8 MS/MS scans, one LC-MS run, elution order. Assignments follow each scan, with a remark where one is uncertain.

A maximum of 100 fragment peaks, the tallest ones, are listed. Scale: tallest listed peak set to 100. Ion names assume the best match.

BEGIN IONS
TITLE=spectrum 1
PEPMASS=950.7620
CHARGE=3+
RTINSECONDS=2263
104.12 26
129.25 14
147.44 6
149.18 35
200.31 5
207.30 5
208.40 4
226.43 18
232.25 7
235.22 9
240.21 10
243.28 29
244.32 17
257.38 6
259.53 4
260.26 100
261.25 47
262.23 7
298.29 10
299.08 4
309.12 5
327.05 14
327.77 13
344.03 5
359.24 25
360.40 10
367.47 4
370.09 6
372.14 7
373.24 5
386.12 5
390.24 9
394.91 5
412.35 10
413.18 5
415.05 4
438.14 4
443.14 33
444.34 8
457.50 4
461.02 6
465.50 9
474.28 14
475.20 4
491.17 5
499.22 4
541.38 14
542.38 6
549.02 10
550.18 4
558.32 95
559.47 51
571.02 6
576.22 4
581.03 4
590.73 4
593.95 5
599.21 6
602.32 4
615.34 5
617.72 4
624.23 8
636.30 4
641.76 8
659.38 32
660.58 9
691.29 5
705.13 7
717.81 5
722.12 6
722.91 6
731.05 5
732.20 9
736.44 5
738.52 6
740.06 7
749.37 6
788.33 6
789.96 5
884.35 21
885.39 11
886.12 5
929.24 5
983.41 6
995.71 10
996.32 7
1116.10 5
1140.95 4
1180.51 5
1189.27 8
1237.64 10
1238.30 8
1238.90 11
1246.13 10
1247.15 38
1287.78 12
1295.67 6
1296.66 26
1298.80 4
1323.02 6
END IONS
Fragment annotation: y2 +NK = 261.25 | y3 +E = 390.24 | y5 +PA = 558.32 | y6 +T = 659.38 | y17²⁺ = 995.71 | y21²⁺ = 1246.13 | b2 +MQ = 260.26 | b3 +V = 359.24 | b4 +D = 474.28 | b5 +Q = 602.32 | y1-H2O = 129.25 | y5-NH3 = 541.38 | a2 = 232.25 | a11 = 1296.66 | y2-H2O or b2-NH3 = 243.28 | imm M = 104.12 | b4 13C = 475.20 | y5-NH3 13C = 542.38 | y6 13C = 660.58
Interpretation: MQVDQEEPHTEEQQQQPQTPAENK with an M+1 precursor (high, 85%); other (very low, 15%)
Modified residues: none
Calculated mass: 2848.2570 Da
Organism: Mus musculus

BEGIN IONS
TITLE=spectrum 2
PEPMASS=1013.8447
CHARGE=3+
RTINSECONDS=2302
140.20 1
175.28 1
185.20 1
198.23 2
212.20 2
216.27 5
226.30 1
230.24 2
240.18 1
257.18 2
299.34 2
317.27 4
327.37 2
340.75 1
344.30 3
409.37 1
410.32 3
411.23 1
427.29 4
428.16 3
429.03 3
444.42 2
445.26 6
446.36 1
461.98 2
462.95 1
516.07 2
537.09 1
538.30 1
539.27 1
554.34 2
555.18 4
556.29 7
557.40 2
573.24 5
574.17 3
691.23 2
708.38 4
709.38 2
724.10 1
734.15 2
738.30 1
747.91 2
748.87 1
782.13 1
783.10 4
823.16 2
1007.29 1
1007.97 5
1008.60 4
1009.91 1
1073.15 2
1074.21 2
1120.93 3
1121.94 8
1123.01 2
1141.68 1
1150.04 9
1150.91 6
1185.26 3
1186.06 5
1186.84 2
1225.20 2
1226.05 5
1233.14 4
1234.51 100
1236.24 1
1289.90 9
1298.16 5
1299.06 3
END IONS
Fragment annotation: y7 = 708.38 | y16²⁺ = 783.10 | y22²⁺ = 1121.94 | y23²⁺ +G = 1150.04 | y25²⁺ +PA = 1234.51 | y26²⁺ +Q = 1298.16 | b2 +QT = 230.24 | b3 +S = 317.27 | b4 +Q = 445.26 | b5 +Q = 573.24 | y26-NH3²⁺ = 1289.90 | b2-H2O = 212.20 | b4-H2O = 427.29 | b5-H2O = 555.18 | b5-NH3 = 556.29 | precursor-H2O³⁺ = 1007.97 | b4 13C = 446.36 | b5-NH3 13C = 557.40 | y7 13C = 709.38
Interpretation: QTSQQPAGPPAQQRPPPQGGPPQ[Deamidated]PGPGPQR (very low, 30%); QTSQQPAGPPAQQRPPPQ[Deamidated]GGPPQPGPGPQR (very low, 25%); QTSQQPAGPPAQQ[Deamidated]RPPPQGGPPQPGPGPQR (very low, 10%); QTSQQPAGPPAQ[Deamidated]QRPPPQGGPPQPGPGPQR (very low, 10%); other (very low, 25%)
The doubt is over which residue is modified.

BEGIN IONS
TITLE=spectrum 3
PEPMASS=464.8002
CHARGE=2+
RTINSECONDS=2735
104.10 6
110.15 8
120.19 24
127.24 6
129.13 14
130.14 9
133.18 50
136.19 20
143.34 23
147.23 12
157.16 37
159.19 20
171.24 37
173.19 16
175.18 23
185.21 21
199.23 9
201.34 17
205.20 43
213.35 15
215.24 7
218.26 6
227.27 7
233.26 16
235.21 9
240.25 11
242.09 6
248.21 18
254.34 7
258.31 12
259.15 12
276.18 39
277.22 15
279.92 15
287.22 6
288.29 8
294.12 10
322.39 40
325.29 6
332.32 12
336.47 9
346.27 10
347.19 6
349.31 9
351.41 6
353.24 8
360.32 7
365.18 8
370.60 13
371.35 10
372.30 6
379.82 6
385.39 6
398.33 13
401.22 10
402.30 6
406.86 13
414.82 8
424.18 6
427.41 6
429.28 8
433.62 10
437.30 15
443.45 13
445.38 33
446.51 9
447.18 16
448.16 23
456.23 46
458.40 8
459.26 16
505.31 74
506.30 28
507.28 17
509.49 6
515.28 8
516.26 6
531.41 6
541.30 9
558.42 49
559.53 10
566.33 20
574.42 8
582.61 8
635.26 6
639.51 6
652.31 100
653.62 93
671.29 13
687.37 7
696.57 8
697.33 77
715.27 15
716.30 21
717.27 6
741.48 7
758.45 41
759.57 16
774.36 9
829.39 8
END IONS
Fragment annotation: y1 +R = 175.18 | y2 +K[Carbamyl] = 346.27 | y3 +V = 445.38 | y4 +L = 558.42 | y4²⁺ = 279.92 | y5²⁺ +L = 336.47 | y6 +S = 758.45 | y6²⁺ = 379.82 | b2 +VA = 171.24 | b3 +S = 258.31 | y1-H2O = 157.16 | y3-H2O = 427.41 | y6-NH3 = 741.48 | b3-H2O = 240.25 | b4-H2O = 353.24 | precursor-H2O²⁺ = 456.23 | y3 13C = 446.51 | y4 13C = 559.53 | y6 13C = 759.57
Interpretation: VASLLVK[Carbamyl]R (high, 90%)
Modified residues: carbamylation on K7
Calculated mass: 927.5866 Da
Precursor mass error: -0.8 ppm
Organism: Mus musculus

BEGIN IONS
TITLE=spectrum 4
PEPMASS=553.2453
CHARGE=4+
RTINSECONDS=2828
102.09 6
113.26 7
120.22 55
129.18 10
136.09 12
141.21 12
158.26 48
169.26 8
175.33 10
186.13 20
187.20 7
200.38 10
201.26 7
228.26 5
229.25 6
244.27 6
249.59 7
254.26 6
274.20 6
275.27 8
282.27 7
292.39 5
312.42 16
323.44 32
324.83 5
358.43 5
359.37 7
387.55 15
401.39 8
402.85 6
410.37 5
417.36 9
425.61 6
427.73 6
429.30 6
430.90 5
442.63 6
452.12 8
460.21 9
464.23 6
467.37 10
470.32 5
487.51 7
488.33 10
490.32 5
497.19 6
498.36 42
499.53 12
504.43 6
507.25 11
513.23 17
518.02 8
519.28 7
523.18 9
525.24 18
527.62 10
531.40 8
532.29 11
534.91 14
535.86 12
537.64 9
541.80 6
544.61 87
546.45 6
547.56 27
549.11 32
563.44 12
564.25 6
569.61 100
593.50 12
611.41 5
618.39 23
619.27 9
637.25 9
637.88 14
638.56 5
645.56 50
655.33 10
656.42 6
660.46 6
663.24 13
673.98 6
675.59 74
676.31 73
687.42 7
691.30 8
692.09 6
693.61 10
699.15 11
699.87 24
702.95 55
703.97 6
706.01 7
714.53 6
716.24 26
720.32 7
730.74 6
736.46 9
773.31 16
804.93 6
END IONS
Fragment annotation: y1 +R = 175.33 | y2 +H = 312.42 | y4 +GE = 498.36 | y5²⁺ +F = 323.44 | y6 +A = 716.24 | y7 +G = 773.31 | y13²⁺ = 804.93 | y14³⁺ +P = 569.61 | b2 +NA = 186.13 | b5-NH3 = 488.33 | a2 = 158.26 | y11²⁺ or y5 = 645.56 | precursor-H2O⁴⁺ = 549.11 | imm F = 120.22 | imm Y = 136.09 | y4 13C = 499.53
Interpretation: NAN[Deamidated]GFPYREEEEGAFGEHR (moderate, 65%); NANGFPYREEEEGAFGEHR with an M+1 precursor (very low, 20%); other (very low, 15%)
Organism: Mus musculus

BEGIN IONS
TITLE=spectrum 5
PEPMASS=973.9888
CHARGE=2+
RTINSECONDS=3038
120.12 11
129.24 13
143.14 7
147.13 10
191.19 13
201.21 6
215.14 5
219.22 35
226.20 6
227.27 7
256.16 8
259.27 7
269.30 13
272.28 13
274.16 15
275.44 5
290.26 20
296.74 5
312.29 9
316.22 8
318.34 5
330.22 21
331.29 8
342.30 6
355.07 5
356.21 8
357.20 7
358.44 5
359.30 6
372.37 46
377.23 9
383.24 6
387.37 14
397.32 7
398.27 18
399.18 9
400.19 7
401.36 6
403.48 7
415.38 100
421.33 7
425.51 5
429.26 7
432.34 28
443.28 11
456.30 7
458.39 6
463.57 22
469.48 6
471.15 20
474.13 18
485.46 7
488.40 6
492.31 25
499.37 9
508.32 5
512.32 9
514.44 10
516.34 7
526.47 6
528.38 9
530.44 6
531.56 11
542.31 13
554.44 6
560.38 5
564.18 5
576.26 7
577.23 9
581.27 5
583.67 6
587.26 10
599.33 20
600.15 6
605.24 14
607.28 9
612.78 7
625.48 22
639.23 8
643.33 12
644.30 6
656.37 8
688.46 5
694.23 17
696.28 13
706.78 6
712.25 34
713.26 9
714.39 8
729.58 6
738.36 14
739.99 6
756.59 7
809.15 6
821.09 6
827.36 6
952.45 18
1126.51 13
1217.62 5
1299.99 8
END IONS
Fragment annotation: y1 +K = 147.13 | y2 +K[Carbamyl] = 318.34 | y3 +P = 415.38 | y4 +I = 528.38 | b2 +AF = 219.22 | b3 +A = 290.26 | b4 +S = 377.23 | b5 +D = 492.31 | b6 +I = 605.24 | y1-H2O = 129.24 | y3-H2O = 397.32 | y3-NH3 = 398.27 | b2-H2O = 201.21 | b3-H2O = 272.28 | b4-H2O = 359.30 | b7-H2O = 688.46 | a2 = 191.19 | imm F = 120.12
Interpretation: AFASDITDPEEDKIPK[Carbamyl]K (high, 85%); other (very low, 15%)
Modified residues: carbamylation on K16
Calculated mass: 1945.9633 Da
Precursor mass error: -0.1 ppm
Organism: Mus musculus

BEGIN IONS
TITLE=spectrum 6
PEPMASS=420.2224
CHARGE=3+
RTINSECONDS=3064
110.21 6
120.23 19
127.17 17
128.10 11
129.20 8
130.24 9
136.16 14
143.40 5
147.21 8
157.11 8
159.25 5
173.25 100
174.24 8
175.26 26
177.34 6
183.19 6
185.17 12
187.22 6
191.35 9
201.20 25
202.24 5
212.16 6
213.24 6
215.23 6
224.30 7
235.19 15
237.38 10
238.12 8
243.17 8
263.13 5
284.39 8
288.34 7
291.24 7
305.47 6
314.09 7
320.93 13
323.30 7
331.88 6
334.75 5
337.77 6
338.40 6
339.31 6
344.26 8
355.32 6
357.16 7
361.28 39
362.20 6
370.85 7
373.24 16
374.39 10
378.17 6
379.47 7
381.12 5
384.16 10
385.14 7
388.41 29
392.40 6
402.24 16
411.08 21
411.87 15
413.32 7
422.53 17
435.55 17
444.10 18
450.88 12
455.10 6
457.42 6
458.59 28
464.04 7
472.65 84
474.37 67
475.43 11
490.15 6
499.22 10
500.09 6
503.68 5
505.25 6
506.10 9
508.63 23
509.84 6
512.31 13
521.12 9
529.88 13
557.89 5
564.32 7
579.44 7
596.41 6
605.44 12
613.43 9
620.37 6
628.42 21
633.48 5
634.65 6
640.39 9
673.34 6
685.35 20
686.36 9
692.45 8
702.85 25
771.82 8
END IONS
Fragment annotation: y1 +R = 175.26 | y2 +W = 361.28 | y3 +L = 474.37 | y7²⁺ = 444.10 | y8²⁺ +G = 472.65 | y9²⁺ +D = 529.88 | y10²⁺ +V = 579.44 | b2 +TV = 201.20 | b4 +DG = 373.24 | y2-NH3 = 344.26 | y4-NH3 = 628.42 | b2-H2O = 183.19 | a2 = 173.25 | imm W = 159.25 | y2 13C = 362.20 | y3 13C = 475.43
Interpretation: TVDGPSGK[Carbamyl]LWR (high, 90%)
Modified residues: carbamylation on K8
Calculated mass: 1257.6466 Da
Precursor mass error: -1.0 ppm

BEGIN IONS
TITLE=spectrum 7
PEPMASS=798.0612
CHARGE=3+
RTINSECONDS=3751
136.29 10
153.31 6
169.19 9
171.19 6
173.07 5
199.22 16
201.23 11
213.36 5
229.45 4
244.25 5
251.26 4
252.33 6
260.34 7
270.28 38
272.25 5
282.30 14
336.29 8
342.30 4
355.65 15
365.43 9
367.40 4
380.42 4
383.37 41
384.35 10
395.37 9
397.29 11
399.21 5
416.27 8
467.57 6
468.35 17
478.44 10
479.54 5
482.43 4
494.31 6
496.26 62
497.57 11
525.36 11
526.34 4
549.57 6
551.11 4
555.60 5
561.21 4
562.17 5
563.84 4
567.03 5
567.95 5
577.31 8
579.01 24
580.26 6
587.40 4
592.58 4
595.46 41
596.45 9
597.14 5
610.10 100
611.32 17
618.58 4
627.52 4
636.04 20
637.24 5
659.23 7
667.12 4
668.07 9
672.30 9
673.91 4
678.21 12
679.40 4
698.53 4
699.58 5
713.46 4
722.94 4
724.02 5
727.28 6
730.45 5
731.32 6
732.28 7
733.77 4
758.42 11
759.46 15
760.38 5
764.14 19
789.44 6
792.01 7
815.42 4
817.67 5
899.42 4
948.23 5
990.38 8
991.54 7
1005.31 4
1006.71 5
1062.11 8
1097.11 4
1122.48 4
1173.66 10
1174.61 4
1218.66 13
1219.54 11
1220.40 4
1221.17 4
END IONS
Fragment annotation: y2 +LK = 260.34 | y3 +H = 397.29 | y4 +Q = 525.36 | y5 +F = 672.30 | y6 +S = 759.46 | y11 = 1218.66 | y11²⁺ = 610.10 | y20²⁺ = 1097.11 | b3 +TPA = 270.28 | b4 +L = 383.37 | b6 +IV = 595.46 | b7 +Y = 758.42 | b11 = 1173.66 | b11²⁺ = 587.40 | b12²⁺ +P = 636.04 | b5-H2O = 478.44 | a2 = 171.19 | a5 = 468.35 | b2 or y3²⁺ = 199.22 | b4 13C = 384.35 | y4 13C = 526.34 | b6 13C = 596.45 | y6 13C = 760.38 | b11 13C = 1174.61 | y11 13C = 1219.54
Interpretation: TPALIVYGDQDPMGSSSFQHLK with an M+1 precursor (high, 90%)
Modified residues: none
Calculated mass: 2390.1576 Da
Organism: Mus musculus

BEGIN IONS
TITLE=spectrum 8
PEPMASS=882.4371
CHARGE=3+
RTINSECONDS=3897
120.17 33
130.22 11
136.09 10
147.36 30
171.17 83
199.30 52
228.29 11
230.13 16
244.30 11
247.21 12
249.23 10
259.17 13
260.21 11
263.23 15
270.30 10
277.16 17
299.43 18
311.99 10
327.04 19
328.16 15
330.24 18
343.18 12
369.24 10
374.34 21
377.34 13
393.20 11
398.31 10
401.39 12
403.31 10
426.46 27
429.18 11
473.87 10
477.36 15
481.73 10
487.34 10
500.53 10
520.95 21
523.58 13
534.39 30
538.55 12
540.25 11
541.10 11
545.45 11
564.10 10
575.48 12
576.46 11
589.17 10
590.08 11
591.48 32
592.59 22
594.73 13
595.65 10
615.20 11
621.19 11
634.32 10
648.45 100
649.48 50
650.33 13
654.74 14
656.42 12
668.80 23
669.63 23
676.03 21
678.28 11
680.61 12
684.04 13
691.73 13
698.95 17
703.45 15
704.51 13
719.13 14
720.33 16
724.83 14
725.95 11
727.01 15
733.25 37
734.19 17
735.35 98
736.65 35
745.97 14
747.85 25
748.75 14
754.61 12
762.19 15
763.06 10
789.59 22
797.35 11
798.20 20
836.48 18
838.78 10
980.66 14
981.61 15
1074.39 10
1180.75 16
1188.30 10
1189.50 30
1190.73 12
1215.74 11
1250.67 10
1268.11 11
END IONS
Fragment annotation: y1 +K = 147.36 | y3 +NL = 374.34 | y4 +C[Carbamidomethyl] = 534.39 | y5 +G = 591.48 | y6 +G = 648.45 | y7 +S = 735.35 | y8 +T = 836.48 | y10 +GS = 980.66 | y12 +EA = 1180.75 | b2 +VV = 199.30 | b3 +A = 270.30 | b5 +GV = 426.46 | b8 +LHL = 789.59 | b12 = 1189.50 | b14²⁺ +FE = 733.25 | b15²⁺ +E = 798.20 | a2 = 171.17 | imm F = 120.17 | y6 13C = 649.48
Interpretation: VVAGVLHLGN[Deamidated]IDFEEAGSTSGGC[Carbamidomethyl]NLK (moderate, 75%); VVAGVLHLGNIDFEEAGSTSGGC[Carbamidomethyl]NLK with an M+1 precursor (very low, 20%)
The extra dalton could be deamidation or an isotope peak.
Organism: Mus musculus

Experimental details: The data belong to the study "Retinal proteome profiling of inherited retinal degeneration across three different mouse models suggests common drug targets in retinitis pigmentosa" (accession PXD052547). In terms of species, the sample is from Mus musculus. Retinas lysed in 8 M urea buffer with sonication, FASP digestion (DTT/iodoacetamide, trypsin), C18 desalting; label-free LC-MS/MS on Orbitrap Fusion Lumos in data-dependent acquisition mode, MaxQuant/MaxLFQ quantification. Proteolysis was carried out with trypsin. Mass spectrometer: Orbitrap Fusion Lumos. Fragmentation method: HCD. MS2 resolution: low (0.5 m/z tolerance).